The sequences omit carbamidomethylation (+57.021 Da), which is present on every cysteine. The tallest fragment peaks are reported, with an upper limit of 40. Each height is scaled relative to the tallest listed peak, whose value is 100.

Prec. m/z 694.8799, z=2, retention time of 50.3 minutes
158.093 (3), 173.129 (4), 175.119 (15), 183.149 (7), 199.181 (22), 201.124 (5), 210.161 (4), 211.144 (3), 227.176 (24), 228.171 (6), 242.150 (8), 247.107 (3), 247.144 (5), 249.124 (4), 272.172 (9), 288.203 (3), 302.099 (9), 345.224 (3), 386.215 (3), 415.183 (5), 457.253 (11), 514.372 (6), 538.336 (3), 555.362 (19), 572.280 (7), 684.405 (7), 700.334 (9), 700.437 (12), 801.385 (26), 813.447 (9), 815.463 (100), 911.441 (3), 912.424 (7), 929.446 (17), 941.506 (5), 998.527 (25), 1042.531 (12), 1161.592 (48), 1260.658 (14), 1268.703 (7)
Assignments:
158.093  y1-NH3
175.119  y1
210.161  b2-H2O
211.144  b2-NH3
228.171  b2
288.203  y2
345.224  y3
538.336  y5-NH3
555.362  y5
684.405  y6
813.447  y7
941.506  y8
998.527  y9
1161.592  y10
1260.658  y11
Candidate: KVYGQEEPLGLR
Confidence: secure, 99%
Mods: none
Molecular formula: C62H101N17O19
Calculated mass: 1387.7460 Da
Precursor mass error: -0.5 ppm
Bond coverage: 10 of 11
Stretches of unproven order: P8-L9

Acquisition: Proteolytic enzyme: trypsin. Which instrument? Q Exactive.